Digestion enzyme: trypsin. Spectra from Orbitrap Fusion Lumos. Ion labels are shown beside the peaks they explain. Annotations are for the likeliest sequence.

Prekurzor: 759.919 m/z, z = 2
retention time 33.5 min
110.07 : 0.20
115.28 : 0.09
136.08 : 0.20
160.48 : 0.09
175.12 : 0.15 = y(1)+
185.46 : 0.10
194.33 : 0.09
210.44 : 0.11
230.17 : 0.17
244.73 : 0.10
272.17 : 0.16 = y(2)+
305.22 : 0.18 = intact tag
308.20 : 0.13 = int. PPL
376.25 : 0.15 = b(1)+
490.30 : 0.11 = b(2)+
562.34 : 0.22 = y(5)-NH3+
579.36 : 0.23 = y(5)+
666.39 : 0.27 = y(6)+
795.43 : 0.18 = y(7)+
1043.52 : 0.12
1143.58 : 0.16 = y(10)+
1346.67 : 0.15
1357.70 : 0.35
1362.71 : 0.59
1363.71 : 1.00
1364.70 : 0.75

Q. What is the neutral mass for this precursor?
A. 1517.823 Da, the result of (m/z minus 1.00728) times 2.

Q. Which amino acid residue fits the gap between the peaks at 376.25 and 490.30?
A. For a gap of 114.05, the match is asparagine (N), with residue mass 114.04.

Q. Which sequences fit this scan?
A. (+304.21)-ANFSESPPLPR, confident

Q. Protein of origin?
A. Proline rich 36 (Prr36, E9PV26), residues 514 to 524.

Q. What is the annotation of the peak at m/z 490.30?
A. m/z 490.30 = b(2)+; the first 2 residues (AN), charge 1+.